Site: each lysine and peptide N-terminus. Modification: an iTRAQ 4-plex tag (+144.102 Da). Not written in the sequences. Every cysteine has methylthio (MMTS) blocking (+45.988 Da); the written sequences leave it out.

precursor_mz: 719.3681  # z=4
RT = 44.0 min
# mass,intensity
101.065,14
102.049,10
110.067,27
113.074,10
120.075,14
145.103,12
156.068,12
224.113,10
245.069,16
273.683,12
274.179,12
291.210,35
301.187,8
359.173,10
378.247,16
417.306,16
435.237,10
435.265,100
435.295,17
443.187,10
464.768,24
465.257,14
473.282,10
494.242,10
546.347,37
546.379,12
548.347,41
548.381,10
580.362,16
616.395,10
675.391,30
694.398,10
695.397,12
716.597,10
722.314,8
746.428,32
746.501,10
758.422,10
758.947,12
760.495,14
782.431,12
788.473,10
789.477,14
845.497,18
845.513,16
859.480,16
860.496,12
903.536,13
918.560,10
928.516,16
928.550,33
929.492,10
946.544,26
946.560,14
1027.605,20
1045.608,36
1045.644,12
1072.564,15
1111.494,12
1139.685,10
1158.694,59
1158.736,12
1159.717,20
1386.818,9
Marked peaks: 291.210 [y1], 378.247 [y2], 435.265 [y3], 548.347 [y4], 695.397 [y5], 782.431 [y6], 435.237 [y7 2+], 417.306 [b1], 546.347 [b2], 273.683 [b2 2+], 675.391 [b3], 788.473 [b4], 845.497 [b5], 946.544 [b6], 1045.608 [b7], 1158.694 [b8], 1386.818 [b10], 758.422 [b11 2+], 928.550 [b6-H2O], 464.768 [b6-H2O 2+], 465.257 [b6-NH3 2+], 1027.605 [b7-H2O]
Top candidate: KEELGTVILDEGGSSDSSSM(ox)IGSK
Estimated confidence: 99%
Chemical formula: C111[13C]9H204N29[15N]3O46S | Mass error: -3.8 ppm | Share of listed intensity explained: 51% | Cleavages seen: 17 of 23 | Precursor neutral mass: 2873.443 Da | Residues the ladder does not order: L9-D10, G12-S17

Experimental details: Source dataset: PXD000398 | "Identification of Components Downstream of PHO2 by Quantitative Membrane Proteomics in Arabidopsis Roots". The sample was prepared from Arabidopsis thaliana. Sample details: material: root; fraction: SCX fraction 48. The proteins were cleaved with trypsin. Instrument | TripleTOF 5600.